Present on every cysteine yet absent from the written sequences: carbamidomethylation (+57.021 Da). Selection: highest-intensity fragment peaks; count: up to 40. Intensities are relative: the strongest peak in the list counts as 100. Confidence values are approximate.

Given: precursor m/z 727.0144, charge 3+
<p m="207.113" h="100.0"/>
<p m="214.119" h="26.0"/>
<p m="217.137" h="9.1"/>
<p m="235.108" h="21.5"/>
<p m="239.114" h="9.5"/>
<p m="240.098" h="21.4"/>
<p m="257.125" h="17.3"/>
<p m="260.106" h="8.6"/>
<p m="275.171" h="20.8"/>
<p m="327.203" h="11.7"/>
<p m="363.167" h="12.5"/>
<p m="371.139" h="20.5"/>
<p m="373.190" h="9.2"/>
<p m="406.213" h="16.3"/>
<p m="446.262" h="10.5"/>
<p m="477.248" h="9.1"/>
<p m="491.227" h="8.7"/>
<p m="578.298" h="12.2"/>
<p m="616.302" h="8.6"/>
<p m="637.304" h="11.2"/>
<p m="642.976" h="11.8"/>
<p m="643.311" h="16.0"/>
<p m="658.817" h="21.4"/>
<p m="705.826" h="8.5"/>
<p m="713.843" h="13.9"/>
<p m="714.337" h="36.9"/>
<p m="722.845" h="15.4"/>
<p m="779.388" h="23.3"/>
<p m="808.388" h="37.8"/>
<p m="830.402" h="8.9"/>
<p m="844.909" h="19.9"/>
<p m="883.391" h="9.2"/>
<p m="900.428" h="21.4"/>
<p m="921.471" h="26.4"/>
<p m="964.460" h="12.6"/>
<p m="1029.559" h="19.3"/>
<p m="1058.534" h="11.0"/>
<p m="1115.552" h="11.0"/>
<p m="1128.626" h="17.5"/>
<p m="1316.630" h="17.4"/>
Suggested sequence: SFQQMIQSNGHLTETAMGAK
Estimated confidence: 0.99
Modifications: none | Chemical formula: C91H147N27O31S2 | Backbone bonds with an ion: 14 of 19 | Residues the ladder does not order: S1-F2, S8-N9, T13-E14, G18-K20
Fragment matches:
207.113 a2
808.388 y8
714.337 y14-NH3^2+
921.471 y9
779.388 y15^2+
235.108 b2
658.817 y13^2+
900.428 y17-NH3^2+
275.171 y3
844.909 y16^2+
1316.630 y13
257.125 int. QQ
406.213 y4
722.845 y14^2+
713.843 y14-H2O^2+
964.460 y18-NH3^2+
363.167 b3
578.298 y6
1058.534 y10
1115.552 y11
373.190 int. QMI
477.248 y5
491.227 b4
260.106 int. QM

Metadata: Protein cleavage by trypsin. Peptides were fragmented with HCD.